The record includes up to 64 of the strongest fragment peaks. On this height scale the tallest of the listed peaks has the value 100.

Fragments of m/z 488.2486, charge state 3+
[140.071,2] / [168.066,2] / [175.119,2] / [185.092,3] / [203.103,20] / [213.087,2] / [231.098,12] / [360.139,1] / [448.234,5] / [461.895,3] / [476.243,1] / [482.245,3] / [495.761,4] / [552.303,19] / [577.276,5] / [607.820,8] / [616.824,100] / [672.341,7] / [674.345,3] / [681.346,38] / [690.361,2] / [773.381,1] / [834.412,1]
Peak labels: y1 +R = 175.119, y3 +C(cam)L = 448.234, y4 +E = 577.276, y5 +L = 690.361, y7 +GS = 834.412, y8++ +R = 495.761, y9++ +I = 552.303, y10++ +E = 616.824, y11++ +E = 681.346, b2 +TE = 231.098, b3 +E = 360.139, b7 = 773.381, y10-H2O++ = 607.820, b2-H2O = 213.087, a2 = 203.103, parent-H2O+++ = 482.245
Leading candidate: TEEIRGSLEC(cam)LR, 0.99
PTMs: carbamidomethylation on C10
Formula: C59H103N19O22S
Monoisotopic mass: 1461.7246 Da
Error: -0.4 ppm
Intensity explained: 91%
Cleavages seen: 9 of 11
Measured neutral mass: 1461.724 Da
Residues whose order the peaks leave open: G6-S7, C10-L11

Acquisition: Sample conditions: run type: standard. Fragmentation = HCD. Material: synthetic peptides.